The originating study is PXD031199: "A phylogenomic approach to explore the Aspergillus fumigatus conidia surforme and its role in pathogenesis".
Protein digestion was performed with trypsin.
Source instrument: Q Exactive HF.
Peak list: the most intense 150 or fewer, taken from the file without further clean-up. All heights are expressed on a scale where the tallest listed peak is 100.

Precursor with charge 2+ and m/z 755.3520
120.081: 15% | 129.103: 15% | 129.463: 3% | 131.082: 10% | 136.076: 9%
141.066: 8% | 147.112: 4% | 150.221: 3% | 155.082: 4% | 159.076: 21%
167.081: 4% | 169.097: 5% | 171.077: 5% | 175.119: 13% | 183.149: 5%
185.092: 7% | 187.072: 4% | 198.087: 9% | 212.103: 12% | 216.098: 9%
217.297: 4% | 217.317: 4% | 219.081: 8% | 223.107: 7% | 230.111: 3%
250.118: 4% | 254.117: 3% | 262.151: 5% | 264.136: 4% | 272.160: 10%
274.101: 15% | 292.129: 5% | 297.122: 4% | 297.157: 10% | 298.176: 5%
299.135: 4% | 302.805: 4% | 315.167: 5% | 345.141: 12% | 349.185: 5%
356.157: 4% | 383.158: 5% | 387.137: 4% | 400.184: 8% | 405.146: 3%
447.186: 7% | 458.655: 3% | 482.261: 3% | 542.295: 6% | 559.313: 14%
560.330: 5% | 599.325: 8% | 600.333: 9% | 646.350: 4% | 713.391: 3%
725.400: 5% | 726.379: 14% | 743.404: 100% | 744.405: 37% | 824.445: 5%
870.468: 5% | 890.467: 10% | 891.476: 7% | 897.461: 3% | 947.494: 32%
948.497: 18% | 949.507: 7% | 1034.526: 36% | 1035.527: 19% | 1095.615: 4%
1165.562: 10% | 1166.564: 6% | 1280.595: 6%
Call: ASADMSGFPSPLSSR
ID confidence: 99%
Formula: C63H100N18O23S
Share of listed intensity explained: 70%
Cleavages seen: 12 of 14
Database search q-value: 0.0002
Neutral mass: 1508.689 Da
Order not fixed by the main ion series: A1-S2, P11-L12
Fragment ions: 120.081 is F immonium, 131.082 is a2, 141.066 is b2-H2O, 159.076 is b2, 167.081 is internal-PS-H2O, 175.119 is y1, 185.092 is internal-PS, 187.072 is internal-AD, 212.103 is b3-H2O, 219.081 is internal-MS, 230.111 is b3, 262.151 is y2, 274.101 is internal-SAD, 292.129 is internal-SGF, 298.176 is internal-SPL, 345.141 is b4, 349.185 is y3, 405.146 is internal-SADM, 482.261 is internal-PSPLS, 542.295 is y5-NH3, 559.313 is y5, 646.350 is y6, 725.400 is y7-H2O, 726.379 is y7-NH3, 743.404 is y7, 744.405 is y7 M+1, 890.467 is y8, 891.476 is y8 M+1, 947.494 is y9, 948.497 is y9 M+1, 949.507 is y9 M+2, 1034.526 is y10, 1035.527 is y10 M+1, 1165.562 is y11, 1166.564 is y11 M+1, 1280.595 is y12